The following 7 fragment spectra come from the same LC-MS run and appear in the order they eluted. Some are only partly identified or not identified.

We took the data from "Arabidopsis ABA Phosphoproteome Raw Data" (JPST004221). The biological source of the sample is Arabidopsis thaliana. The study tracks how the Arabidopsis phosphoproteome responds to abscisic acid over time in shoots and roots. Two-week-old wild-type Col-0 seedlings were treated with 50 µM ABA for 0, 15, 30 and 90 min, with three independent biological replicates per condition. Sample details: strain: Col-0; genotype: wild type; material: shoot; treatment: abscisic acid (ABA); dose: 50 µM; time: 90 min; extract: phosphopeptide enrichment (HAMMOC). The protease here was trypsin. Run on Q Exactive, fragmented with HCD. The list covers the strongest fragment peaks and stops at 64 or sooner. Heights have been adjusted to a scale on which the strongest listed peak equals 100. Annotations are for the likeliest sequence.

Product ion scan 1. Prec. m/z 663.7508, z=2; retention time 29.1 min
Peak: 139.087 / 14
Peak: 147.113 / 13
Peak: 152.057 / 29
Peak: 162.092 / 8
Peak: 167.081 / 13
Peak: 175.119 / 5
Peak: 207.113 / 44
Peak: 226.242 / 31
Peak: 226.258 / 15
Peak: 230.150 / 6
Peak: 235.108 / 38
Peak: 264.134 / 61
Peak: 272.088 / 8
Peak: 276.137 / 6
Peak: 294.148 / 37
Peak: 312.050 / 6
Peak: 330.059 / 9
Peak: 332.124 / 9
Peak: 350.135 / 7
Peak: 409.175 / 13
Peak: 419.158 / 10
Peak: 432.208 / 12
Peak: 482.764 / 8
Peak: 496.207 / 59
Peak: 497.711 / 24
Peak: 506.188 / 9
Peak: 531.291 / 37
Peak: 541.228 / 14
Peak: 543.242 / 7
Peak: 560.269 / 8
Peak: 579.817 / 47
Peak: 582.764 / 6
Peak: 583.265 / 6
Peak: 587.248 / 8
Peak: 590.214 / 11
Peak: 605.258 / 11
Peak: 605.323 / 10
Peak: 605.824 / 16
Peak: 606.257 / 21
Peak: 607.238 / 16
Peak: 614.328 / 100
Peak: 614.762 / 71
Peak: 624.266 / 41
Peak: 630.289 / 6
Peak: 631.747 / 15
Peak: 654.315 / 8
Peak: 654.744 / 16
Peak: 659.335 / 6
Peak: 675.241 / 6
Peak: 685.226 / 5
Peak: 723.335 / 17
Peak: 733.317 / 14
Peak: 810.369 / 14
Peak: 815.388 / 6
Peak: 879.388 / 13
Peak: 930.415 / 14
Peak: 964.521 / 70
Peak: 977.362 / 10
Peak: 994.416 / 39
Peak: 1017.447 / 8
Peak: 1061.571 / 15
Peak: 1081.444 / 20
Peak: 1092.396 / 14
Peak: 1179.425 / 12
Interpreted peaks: 147.113 = y1 +K, 294.148 = y2 +M[+15.9949], 409.175 = y3 +D, 496.207 = y4 +S, 624.266 = y5 +Q, 723.335 = y6 +V, 810.369 = y7 +S, 977.362 = y8 +S[+79.9663], 1092.396 = y9 +D, 1179.425 = y10 +S, 590.214 = y10^2, 235.108 = b2 +FS, 350.135 = b3 +D, 230.150 = y2-CH4SO, 276.137 = y2-H2O, 432.208 = y4-CH4SO, 560.269 = y5-CH4SO, 606.257 = y5-H2O, 607.238 = y5-NH3, 659.335 = y6-CH4SO, 879.388 = y8-H3PO4, 994.416 = y9-H3PO4, 497.711 = y9-H3PO4^2, 1081.444 = y10-H3PO4, 541.228 = y10-H3PO4^2, 332.124 = b3-H2O, 419.158 = b4-H3PO4, 506.188 = b5-H3PO4, 605.258 = b6-H3PO4, 685.226 = b6-H2O, 733.317 = b7-H3PO4, 207.113 = a2, 614.762 = p-H3PO4^2, 631.747 = p-CH4SO^2, 654.744 = p-H2O^2
Candidates:
1) FSDS[+79.9663]SVQSDM[+15.9949]K: 0.98
Theoretical neutral mass: 1325.4847 Da; Share of listed intensity explained: 54%

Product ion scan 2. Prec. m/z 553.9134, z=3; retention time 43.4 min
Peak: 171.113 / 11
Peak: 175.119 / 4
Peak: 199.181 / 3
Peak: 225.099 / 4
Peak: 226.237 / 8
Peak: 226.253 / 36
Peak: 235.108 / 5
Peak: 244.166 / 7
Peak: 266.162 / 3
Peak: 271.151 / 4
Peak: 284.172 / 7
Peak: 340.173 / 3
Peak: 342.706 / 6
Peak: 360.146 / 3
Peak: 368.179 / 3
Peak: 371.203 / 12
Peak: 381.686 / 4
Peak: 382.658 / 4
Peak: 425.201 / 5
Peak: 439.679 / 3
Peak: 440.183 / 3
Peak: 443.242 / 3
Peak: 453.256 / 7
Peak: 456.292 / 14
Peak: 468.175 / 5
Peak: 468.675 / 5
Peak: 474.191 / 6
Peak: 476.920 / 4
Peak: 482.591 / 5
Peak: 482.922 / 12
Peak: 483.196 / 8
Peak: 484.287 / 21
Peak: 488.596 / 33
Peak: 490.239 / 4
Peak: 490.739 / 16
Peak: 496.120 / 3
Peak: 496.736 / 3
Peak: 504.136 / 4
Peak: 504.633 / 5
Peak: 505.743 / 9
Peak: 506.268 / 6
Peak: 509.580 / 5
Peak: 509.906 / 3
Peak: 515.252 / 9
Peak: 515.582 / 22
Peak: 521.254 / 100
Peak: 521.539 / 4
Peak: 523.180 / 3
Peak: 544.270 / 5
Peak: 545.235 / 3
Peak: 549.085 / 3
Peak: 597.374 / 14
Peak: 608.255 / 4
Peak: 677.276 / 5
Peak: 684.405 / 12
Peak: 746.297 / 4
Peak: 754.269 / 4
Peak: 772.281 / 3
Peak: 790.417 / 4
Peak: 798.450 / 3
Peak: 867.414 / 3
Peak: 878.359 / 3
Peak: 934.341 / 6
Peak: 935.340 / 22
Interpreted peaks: 284.172 = y2 +HK, 371.203 = y3 +S, 484.287 = y4 +L, 597.374 = y5 +L, 684.405 = y6 +S, 342.706 = y6^2, 798.450 = y7 +N, 443.242 = y8^2 +S, 271.151 = b2 +RN, 608.255 = b5 +S[+79.9663]LG, 266.162 = y2-H2O, 506.268 = y10-H3PO4^2, 340.173 = b3-H3PO4, 453.256 = b4-H3PO4, 677.276 = b6-H3PO4, 382.658 = b7-H3PO4^2, 878.359 = b8-H3PO4, 439.679 = b8-H3PO4^2, 483.196 = b9-H3PO4^2, 523.180 = b9-H2O^2, 521.254 = p-H3PO4^3, 171.113 = int(LG), 225.099 = int(SH), 440.183 = b8-H3PO4^2 isotope
Candidates:
1) RNS[+79.9663]LGS[+79.9663]SNSLLSHK: 0.95
Theoretical neutral mass: 1658.7179 Da; Share of listed intensity explained: 45%

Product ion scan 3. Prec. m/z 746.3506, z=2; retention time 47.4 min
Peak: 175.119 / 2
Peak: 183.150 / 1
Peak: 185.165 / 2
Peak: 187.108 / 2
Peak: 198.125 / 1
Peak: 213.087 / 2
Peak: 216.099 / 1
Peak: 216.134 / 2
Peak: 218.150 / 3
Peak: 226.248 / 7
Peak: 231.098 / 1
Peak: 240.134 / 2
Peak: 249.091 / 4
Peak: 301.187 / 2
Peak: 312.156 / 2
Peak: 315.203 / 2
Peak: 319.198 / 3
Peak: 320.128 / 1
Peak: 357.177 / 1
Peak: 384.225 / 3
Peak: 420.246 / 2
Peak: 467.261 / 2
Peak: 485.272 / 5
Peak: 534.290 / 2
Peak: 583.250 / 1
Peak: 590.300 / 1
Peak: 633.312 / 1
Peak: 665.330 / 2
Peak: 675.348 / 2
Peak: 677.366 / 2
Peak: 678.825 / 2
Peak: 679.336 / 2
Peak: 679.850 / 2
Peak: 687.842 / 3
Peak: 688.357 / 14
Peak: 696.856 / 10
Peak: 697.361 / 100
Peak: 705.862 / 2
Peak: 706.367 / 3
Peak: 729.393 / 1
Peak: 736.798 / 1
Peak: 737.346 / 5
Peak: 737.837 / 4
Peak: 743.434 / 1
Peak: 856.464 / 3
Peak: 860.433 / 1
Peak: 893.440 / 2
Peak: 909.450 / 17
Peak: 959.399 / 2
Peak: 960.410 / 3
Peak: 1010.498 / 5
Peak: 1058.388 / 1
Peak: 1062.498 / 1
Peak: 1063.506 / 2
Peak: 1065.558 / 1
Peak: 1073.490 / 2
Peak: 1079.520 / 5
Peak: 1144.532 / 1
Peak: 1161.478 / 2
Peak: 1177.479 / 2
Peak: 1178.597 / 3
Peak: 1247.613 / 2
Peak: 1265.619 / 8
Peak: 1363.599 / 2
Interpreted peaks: 218.150 = y2 +AK, 319.198 = y3 +T, 420.246 = y4 +T, 534.290 = y5 +N, 665.330 = y6 +M, 909.450 = y8 +PF, 1010.498 = y9 +T, 1363.599 = y12 +SVS[+79.9663], 216.134 = b2 +KS, 315.203 = b3 +V, 583.250 = b5 +S[+79.9663]T, 301.187 = y3-H2O, 1079.520 = y10-H3PO4, 1178.597 = y11-H3PO4, 1265.619 = y12-H3PO4, 633.312 = y12-H3PO4^2, 198.125 = b2-H2O, 384.225 = b4-H3PO4, 485.272 = b5-H3PO4, 729.393 = b7-H3PO4, 860.433 = b8-H3PO4, 1247.613 = b12-H3PO4, 697.361 = p-H3PO4^2, 737.346 = p-H2O^2, 737.837 = p-NH3^2, 187.108 = int(SV), 216.099 = int(NT)
Candidates:
1) KSVS[+79.9663]TPFMNTTAK: 0.95
Theoretical neutral mass: 1490.6840 Da; Share of listed intensity explained: 67%

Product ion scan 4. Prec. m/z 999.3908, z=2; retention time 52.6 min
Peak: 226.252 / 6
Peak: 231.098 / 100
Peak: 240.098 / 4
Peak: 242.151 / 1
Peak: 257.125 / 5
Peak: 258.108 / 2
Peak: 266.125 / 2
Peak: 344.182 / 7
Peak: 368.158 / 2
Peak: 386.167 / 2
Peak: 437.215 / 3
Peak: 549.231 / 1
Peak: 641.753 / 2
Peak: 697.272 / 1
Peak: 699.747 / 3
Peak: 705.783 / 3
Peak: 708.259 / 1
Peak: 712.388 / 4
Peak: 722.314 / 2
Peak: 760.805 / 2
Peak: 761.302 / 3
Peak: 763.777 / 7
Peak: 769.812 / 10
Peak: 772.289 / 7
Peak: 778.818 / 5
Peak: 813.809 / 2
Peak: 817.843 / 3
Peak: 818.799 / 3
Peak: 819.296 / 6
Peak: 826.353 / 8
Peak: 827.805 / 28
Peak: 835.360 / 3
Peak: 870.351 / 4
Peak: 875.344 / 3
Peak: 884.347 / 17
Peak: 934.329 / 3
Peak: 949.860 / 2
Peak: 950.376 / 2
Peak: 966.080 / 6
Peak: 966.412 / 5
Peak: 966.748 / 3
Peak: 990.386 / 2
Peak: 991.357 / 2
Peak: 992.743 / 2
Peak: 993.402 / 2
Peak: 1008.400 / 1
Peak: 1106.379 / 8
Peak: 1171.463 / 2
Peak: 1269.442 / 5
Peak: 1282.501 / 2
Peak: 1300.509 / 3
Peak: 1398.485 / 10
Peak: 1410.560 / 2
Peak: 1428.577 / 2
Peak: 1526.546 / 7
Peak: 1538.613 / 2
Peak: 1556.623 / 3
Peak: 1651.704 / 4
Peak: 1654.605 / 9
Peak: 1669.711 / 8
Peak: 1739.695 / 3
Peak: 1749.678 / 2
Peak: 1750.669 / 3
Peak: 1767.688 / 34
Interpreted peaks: 231.098 = y2 +PD, 344.182 = y3 +I, 437.215 = b4, 934.329 = b8, 991.357 = b9 +G, 1106.379 = b10 +D, 1269.442 = b11 +Y, 1398.485 = b12 +E, 699.747 = b12^2, 1526.546 = b13 +Q, 763.777 = b13^2, 1654.605 = b14 +Q, 827.805 = b14^2, 1767.688 = b15 +I, 884.347 = b15^2, 722.314 = b7-H3PO4, 1008.400 = b10-H3PO4, 1171.463 = b11-H3PO4, 1300.509 = b12-H3PO4, 1428.577 = b13-H3PO4, 1556.623 = b14-H3PO4, 778.818 = b14-H3PO4^2, 818.799 = b14-H2O^2, 819.296 = b14-NH3^2, 1669.711 = b15-H3PO4, 1749.678 = b15-H2O, 1750.669 = b15-NH3, 835.360 = b15-H3PO4^2, 875.344 = b15-H2O^2, 1739.695 = a15, 990.386 = p-H2O^2, 240.098 = int(EQ-H2O), 242.151 = int(QI), 257.125 = int(QQ), 258.108 = int(EQ), 368.158 = int(EQQ-H2O), 386.167 = int(EQQ), 549.231 = int(YEQQ)
Candidates:
1) IGHESS[+79.9663]ENGDYEQQIPD: 0.50
2) IGHES[+79.9663]SENGDYEQQIPD: 0.45
The site of the modification is ambiguous.

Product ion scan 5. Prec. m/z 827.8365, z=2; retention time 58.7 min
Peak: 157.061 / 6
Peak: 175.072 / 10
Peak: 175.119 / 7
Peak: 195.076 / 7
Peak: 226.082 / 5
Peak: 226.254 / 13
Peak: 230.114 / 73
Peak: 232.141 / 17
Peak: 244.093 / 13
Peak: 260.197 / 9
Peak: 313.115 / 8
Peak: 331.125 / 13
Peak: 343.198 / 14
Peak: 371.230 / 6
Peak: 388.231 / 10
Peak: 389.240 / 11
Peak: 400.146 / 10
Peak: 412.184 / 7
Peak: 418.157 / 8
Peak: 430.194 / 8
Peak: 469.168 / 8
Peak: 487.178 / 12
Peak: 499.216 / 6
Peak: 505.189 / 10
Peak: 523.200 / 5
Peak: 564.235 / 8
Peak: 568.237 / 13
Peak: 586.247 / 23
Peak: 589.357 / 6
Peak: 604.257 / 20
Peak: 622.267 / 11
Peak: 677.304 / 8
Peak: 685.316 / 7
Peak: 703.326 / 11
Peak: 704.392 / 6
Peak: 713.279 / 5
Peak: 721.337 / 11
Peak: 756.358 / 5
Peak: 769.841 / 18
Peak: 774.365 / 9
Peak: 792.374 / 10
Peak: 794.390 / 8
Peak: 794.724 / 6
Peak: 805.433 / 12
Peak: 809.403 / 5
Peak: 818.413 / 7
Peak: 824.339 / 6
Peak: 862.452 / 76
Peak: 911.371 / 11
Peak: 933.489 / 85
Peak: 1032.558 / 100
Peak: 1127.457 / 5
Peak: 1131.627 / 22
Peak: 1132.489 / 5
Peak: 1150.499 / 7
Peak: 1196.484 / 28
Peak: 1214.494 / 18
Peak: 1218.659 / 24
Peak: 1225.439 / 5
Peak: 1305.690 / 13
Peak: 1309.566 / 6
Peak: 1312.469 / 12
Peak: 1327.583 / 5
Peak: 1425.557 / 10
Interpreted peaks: 175.119 = y1 +R, 232.141 = y2 +G, 388.231 = y4 +GV, 677.304 = y6 +C[+57.0215]E, 824.339 = y7 +M[+15.9949], 911.371 = y8 +S, 1225.439 = y10 +S[+79.9663]F, 1312.469 = y11 +S, 1425.557 = y12 +I, 713.279 = y12^2, 230.114 = b2 +TQ, 343.198 = b3 +I, 1127.457 = y10-H3PO4, 564.235 = y10-H3PO4^2, 1214.494 = y11-H3PO4, 1327.583 = y12-H3PO4
Candidates:
1) TQISS[+79.9663]FSM[+15.9949]C[+57.0215]EGVGR: 0.90
2) TQISSFS[+79.9663]M[+15.9949]C[+57.0215]EGVGR: 0.05
The site of the modification is ambiguous.
Theoretical neutral mass: 1653.6528 Da; Share of listed intensity explained: 23%

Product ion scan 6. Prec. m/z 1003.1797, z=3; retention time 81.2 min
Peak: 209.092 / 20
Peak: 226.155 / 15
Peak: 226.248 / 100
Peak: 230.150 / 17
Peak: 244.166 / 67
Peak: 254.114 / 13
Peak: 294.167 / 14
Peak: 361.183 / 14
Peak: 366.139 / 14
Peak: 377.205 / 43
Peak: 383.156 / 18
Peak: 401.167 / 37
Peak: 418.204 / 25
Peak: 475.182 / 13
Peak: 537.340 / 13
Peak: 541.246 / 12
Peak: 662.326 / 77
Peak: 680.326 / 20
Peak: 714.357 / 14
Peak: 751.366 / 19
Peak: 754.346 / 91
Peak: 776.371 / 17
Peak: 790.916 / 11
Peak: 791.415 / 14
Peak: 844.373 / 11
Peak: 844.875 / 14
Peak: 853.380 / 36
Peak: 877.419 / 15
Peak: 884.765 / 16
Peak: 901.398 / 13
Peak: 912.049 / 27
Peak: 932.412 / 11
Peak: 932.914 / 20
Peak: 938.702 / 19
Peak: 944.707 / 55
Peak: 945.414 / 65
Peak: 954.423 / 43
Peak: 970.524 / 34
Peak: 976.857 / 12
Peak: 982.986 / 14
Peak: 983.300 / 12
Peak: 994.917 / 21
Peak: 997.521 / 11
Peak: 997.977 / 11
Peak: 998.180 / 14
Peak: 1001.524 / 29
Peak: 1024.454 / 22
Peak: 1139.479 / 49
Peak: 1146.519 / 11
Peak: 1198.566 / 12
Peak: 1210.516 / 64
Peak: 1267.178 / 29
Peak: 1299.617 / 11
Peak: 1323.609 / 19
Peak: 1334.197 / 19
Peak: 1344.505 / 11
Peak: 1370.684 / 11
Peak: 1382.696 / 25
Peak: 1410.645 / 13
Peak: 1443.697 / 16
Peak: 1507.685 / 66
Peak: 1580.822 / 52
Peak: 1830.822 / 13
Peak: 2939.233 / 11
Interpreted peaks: 244.166 = y2 +PK, 1370.684 = y12, 1580.822 = y14 +PL, 790.916 = y14^2, 1267.178 = y23^2, 294.167 = b2 +RH, 475.182 = b3 +T[+79.9663], 901.398 = b7, 1198.566 = b10 +PTV, 1299.617 = b11 +T, 714.357 = b12^2 +K, 1382.696 = b24^2, 226.155 = y2-H2O, 377.205 = b3-H3PO4, 1001.524 = b9-H3PO4, 541.246 = b9-H2O^2, 970.524 = p-H3PO4^3, 791.415 = y14^2 isotope
Candidates:
1) RHT[+79.9663]PESLPTVTKPLLEEQADEQALPK: 0.90
Theoretical neutral mass: 3006.5063 Da; Share of listed intensity explained: 25%

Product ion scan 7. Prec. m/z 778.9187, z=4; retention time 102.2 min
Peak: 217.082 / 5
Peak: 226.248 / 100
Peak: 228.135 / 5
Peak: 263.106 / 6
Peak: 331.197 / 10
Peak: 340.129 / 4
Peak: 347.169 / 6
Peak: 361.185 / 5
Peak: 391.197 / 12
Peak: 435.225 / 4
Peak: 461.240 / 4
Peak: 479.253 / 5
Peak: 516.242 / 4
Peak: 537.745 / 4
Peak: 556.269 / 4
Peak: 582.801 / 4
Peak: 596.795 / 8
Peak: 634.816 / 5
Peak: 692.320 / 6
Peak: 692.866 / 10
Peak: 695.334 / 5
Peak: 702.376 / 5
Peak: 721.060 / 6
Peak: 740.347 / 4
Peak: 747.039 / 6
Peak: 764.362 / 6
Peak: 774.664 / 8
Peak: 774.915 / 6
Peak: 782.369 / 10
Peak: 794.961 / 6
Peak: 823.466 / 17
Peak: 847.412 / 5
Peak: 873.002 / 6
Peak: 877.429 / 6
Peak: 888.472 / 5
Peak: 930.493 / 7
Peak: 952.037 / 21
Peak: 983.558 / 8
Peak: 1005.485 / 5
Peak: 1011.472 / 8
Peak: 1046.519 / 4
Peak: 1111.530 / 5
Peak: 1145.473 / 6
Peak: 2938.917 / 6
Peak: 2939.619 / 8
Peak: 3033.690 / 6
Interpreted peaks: 331.197 = y3 +PSK, 983.558 = y10, 794.961 = y15^2, 823.466 = y16^2 +G, 873.002 = y17^2 +V, 952.037 = y19^2 +GT, 695.334 = b6, 782.369 = b7 +S, 1111.530 = b10 +IDT, 556.269 = b10^2, 764.362 = b7-H2O, 877.429 = b8-H2O, 596.795 = b11-H2O^2, 774.664 = p-NH3^4, 774.915 = p-NH3^4 isotope
Candidates:
1) HVLESESIDTVGTVGILELHPGAINSIPSK: 0.90
Theoretical neutral mass: 3111.6452 Da; Share of listed intensity explained: 32%